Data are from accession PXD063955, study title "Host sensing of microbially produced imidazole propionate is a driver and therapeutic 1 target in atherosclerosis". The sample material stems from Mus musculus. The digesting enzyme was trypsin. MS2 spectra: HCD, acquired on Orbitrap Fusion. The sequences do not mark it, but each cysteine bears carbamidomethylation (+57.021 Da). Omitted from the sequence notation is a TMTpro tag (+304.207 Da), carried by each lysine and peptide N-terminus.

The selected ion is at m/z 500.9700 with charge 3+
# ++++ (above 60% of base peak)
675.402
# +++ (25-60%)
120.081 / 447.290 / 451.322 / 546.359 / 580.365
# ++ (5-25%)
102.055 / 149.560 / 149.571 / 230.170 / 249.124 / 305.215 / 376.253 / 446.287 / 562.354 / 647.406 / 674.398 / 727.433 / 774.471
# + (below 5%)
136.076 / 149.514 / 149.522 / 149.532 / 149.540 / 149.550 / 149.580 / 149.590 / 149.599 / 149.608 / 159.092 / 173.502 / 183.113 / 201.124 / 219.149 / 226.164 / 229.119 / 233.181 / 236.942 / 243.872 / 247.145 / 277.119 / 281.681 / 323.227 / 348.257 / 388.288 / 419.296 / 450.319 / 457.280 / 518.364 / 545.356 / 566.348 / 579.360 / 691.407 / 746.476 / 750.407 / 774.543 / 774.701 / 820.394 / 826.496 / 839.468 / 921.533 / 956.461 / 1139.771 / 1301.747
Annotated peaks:
mz,ion
451.322,y1+ +K
226.164,y1++
580.365,y2+ +E
727.433,y3+ +F
826.496,y4+ +V
376.253,b1+ +A
447.290,b2+ +A
546.359,b3+ +V
675.402,b4+ +E
774.471,b5+ +V
921.533,b6+ +F
562.354,y2-H2O+
281.681,y2-H2O++
348.257,a1+
419.296,a2+
518.364,a3+
647.406,a4+
746.476,a5+
201.124,internal-VE-CO
219.149,internal-VF-CO
229.119,internal-VE
247.145,internal-VF
249.124,internal-FE-CO
277.119,internal-FE
102.055,immonium E
120.081,immonium F
305.215,cleaved tag
ID: AAVEVFEK
How sure: 99%
Mods: only the fixed ones | Formula: C57[13C]14H115N11[15N]4O19 | Calculated mass: 1499.8845 Da | Cleavages seen: 7 of 7 | Source protein: HAUS augmin-like complex subunit 7 (Haus7, Q8BKT8) | Protein positions: 26-33 | Protein's organism: Mus musculus | Residues the ladder does not order: none